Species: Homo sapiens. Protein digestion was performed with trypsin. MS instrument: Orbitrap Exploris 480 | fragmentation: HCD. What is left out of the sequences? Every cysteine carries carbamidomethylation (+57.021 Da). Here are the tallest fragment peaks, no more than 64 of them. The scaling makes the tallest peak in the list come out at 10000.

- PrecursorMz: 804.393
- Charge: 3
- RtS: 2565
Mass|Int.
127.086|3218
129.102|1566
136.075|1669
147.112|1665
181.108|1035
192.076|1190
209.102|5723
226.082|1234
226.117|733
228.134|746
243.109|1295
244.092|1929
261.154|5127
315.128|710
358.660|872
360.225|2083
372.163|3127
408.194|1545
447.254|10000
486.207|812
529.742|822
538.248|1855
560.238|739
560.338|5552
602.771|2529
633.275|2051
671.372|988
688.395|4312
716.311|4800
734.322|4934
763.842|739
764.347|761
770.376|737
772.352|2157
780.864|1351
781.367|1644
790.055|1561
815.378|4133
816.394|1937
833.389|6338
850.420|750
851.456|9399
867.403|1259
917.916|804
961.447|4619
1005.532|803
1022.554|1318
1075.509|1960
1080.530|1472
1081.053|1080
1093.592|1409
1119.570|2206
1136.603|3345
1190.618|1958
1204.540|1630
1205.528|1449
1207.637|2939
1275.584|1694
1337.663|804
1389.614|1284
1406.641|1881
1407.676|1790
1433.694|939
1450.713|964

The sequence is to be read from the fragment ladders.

For the precursor at m/z 804.393 in charge state 3+, the neutral mass is 2410.157 Da.

y-ion series, C-terminus onward, starting at 19.018 (water plus a proton):
y1 147.112: +128.094 = K
y2 261.154: +114.042 = N
y3 360.225: +99.071 = V
y4 447.254: +87.029 = S
y5 560.338: +113.084 = L/I
y6 688.395: +128.057 = Q
y7 851.456: +163.061 = Y
y8 1022.554: +171.098 = K(+43.01)
y9 1136.603: +114.049 = N
y10 1207.637: +71.034 = A
y12 1450.713: +243.076 = maybe D + Q, or E + N; order not shown
MH+ exceeds the last y ion by 960.45, corresponding to an unresolved gap

Series: b; read from: N-terminus; start: a proton (1.007):
b2 209.102: +208.095 = maybe A + H; order not shown
b3 372.163: +163.061 = Y
b? 486.207: +114.044 = a gap consistent with N, or G + G
b? 633.275: +147.068 = F
b? 734.322: +101.047 = T
b? 833.389: +99.067 = V
b? 961.447: +128.058 = Q
b? 1204.540: +243.093 = maybe D + Q, or E + N, or G + W; order not shown
b? 1275.584: +71.044 = A
b? 1389.614: +114.030 = N

That gives [gap 208.095]Y[gap 114.044]FTVQ[gap 243.093]ANK[Carbamyl]YQLSVNK; these steps do not settle the rest. L stands for leucine or isoleucine, which have the same mass.

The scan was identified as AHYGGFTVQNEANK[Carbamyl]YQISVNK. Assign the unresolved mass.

208.095 Da is AH, whose residues add up to 208.096.
114.044 Da is GG, whose residues add up to 114.043.
243.093 Da is NE, whose residues add up to 243.086.
The whole peptide comes to 2410.167 Da, against 2410.157 measured.

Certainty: 0.90
Ions assigned: 447.254 [y4], 851.456 [y7], 833.389 [b8], 209.102 [b2], 560.338 [y5], 261.154 [y2], 734.322 [b7], 716.311 [b7-H2O], 961.447 [b9], 688.395 [y6], 815.378 [b8-H2O], 1136.603 [y9], 372.163 [b3], 1207.637 [y10], 602.771 [b11^2], 1119.570 [y9-NH3], 772.352 [b14-NH3^2], 360.225 [y3], 633.275 [b6], 1190.618 [y10-NH3], 244.092 [internal-NE], 538.248 [b10^2], 1275.584 [b12], 136.075 [Imm-Y], 147.112 [y1], 781.367 [b14^2 iso1], 1204.540 [b11], 129.102 [y1-H2O], 408.194 [b8-H2O^2], 780.864 [b14^2], 1022.554 [y8], 243.109 [internal-QN], 1389.614 [b13], 226.082 [internal-NE-H2O], 181.108 [a2], 671.372 [y6-NH3], 1450.713 [y12], 1433.694 [y12-NH3], 358.660 [b7-H2O^2], 529.742 [b10-NH3^2], 486.207 [b5], 917.916 [b16-NH3^2], 1005.532 [y8-NH3], 228.134 [internal-VQ], 315.128 [internal-NEA]